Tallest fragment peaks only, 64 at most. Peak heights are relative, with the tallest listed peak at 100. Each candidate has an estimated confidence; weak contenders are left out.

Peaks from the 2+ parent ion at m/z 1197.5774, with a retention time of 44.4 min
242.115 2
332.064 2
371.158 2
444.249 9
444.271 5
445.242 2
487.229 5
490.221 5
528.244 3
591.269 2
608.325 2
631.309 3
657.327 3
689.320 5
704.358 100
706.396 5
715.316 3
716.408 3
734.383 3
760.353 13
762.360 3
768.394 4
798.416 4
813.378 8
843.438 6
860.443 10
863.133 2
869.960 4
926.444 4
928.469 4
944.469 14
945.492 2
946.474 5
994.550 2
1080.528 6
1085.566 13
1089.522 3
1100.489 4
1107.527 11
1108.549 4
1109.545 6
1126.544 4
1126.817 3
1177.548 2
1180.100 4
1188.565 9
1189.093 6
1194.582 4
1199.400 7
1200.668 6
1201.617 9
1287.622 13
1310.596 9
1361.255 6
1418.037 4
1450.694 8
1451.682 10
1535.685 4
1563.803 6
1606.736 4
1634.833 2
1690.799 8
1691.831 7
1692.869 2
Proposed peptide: SGPFELEALYSDPQGVPYPEAK
Estimated confidence: 90%
Competing matches: none
Mods: none
Formula: C110H160N24O36
Precursor mass error: -1.0 ppm
Intensity explained: 55%
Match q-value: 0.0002
Observed mass: 2393.140 Da
Residues the ladder does not order: S1-P3, F4-L6, A8-L9, P13-Q14, G15-V16, P17-Y18, P19-K22
Assigned peaks: 704.358: y6 | 944.469: b9 | 1287.622: y12 | 1085.566: y10 | 760.353: b7 | 1107.527: b10 | 860.443: y8 | 1188.565: parent-H2O++ | 444.249: y4 | 813.378: b8-H2O | 1450.694: y13 | 1690.799: b16 | 843.438: y8-NH3 | 926.444: b9-H2O | 1194.582: b11 | 1089.522: b10-H2O | 631.309: b6 | 1634.833: y15 | 242.115: b3

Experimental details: Sample source (organism): Ovis aries. Enzyme used for proteolysis: trypsin. The measurements were made on timsTOF Pro.